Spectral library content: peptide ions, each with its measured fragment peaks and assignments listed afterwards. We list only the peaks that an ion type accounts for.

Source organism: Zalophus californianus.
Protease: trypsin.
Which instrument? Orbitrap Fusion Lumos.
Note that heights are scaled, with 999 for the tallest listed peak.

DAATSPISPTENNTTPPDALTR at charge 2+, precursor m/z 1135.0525
159.077 60 a2
175.118 69 y1
183.149 95 int PI-CO
187.071 139 b2
211.144 68 int PI
258.108 104 b3
276.165 72 y2
280.166 49 int SPI-H2O
298.177 135 int SPI
310.140 42 int PPD
341.146 115 b4-H2O
385.209 44 int SPIS
389.253 50 y3
428.177 168 b5-H2O
460.288 315 y4
672.366 52 y6
752.402 91 y7-NH3
769.419 999 y7
870.463 149 y8
912.453 41 y17 2+
971.517 91 y9
972.522 99 y9 13C
1085.549 91 y10
1182.560 61 y11-NH3
1199.603 131 y11
1328.662 233 y12
1509.715 63 y14-NH3
1526.738 468 y14
1595.738 46 y15-H2O
1613.770 283 y15
1823.901 199 y17
1910.953 47 y18
Reliability: firm, 99%

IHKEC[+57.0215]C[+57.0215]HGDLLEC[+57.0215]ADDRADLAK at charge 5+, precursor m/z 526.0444
218.151 168 y2
223.156 81 a2
251.151 403 b2
331.236 173 y3
379.826 196 b9 3+
394.719 231 y7 2+
452.232 141 y8 2+
458.201 75 int ADDR
483.211 59 b7 2+
487.752 322 y9 2+
555.238 89 int HKEC[+57.0215]
560.232 59 b9-H2O 2+
567.767 569 y10 2+
569.236 999 b9 2+
623.284 315 y11-H2O 2+
625.777 809 b10 2+
632.289 393 y11 2+
668.321 112 b5
682.320 226 b11 2+
688.830 65 y12 2+
746.840 92 b12 2+
903.457 79 y8
974.491 80 y9
Reliability: firm, 99%

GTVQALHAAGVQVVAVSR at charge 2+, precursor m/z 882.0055
175.119 151 y1
200.103 50 int QA
209.103 97 int HA
228.134 114 int VQ
240.134 169 b3-H2O
245.124 39 y2-NH3
251.149 50 int LH
258.145 37 b3
262.152 63 y2
299.173 70 int VQA
311.172 50 int TVQ-H2O
313.187 39 int QAL
322.188 64 int ALH
329.183 46 int TVQ
368.195 38 b4-H2O
386.203 57 b4
393.224 39 int ALHA
432.254 96 y4
439.231 101 b5-H2O
457.241 152 b5
531.324 73 y5
552.314 71 b6-H2O
570.327 61 b6
597.342 212 y12 2+
630.394 52 y6
679.388 120 a7
689.378 59 b7-H2O
707.384 147 b7
744.421 46 y15-H2O 2+
744.922 53 y15-NH3 2+
750.424 55 a8
758.451 135 y7
778.420 177 b8
849.453 57 b9
857.521 57 y8
872.984 49 parent-H2O 2+
906.474 34 b10
914.542 365 y9
985.578 776 y10
1005.541 57 b11
1056.616 999 y11
1133.612 37 b12
1193.672 977 y12
1306.757 298 y13
1377.793 227 y14
1505.852 69 y15
Reliability: firm, 99%

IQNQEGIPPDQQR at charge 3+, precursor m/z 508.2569
175.119 65 y1
213.088 26 int PD
225.125 32 b2-NH3
242.150 91 b2
300.155 21 int EGI
310.142 23 int PPD
322.163 204 y5 2+
370.690 815 y6 2+
431.238 207 y3
546.265 148 y4
643.319 999 y5
722.368 27 y6-H2O
723.349 43 y6-NH3
740.372 579 y6
910.480 21 y8
1039.528 22 y9
Reliability: good, 90%